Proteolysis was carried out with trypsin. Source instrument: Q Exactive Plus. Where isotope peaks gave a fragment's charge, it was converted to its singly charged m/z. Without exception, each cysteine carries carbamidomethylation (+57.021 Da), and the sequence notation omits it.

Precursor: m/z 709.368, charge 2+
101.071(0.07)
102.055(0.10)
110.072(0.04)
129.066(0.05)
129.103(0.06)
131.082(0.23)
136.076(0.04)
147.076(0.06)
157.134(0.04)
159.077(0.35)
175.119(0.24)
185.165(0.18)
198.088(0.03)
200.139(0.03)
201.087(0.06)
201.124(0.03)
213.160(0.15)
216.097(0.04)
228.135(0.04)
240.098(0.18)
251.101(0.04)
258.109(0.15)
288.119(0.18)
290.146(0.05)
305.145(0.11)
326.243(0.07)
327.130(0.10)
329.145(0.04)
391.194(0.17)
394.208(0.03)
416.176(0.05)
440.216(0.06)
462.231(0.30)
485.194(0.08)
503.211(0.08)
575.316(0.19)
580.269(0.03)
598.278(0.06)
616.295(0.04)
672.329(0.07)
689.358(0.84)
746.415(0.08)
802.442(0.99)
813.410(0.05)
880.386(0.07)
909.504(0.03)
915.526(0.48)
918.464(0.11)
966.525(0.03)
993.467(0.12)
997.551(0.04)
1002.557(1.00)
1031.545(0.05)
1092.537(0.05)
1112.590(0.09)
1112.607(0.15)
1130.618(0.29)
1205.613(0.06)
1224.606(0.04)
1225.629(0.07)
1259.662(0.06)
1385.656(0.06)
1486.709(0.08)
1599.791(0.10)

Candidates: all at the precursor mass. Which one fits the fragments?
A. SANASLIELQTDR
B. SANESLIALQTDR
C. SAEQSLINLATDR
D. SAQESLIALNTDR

C
How many b and y ions match? 5 for A, 5 for B, 16 for C and 12 for D.

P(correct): 0.99
Peak identities: immonium Q (101.071); immonium E (102.055); a2 (131.082); b2 (159.077); y1 (175.119); internal QS-H2O (198.088); internal IN-CO (200.139); internal AE (201.087); internal SL (201.124); internal QS (216.097); internal IN (228.135); internal EQ-H2O (240.098); internal EQ (258.109); b3 (288.119); y2 (290.146); internal AEQ (329.145); y3 (391.194); b4 (416.176); y4 (462.231); b5-H2O (485.194); b5 (503.211); y5 (575.316); b6-H2O (598.278); b6 (616.295); y6-NH3 (672.329); y6 (689.358); y7 (802.442); y8 (915.526); y9 (1002.557); y10-H2O (1112.607); y10 (1130.618); y11 (1259.662)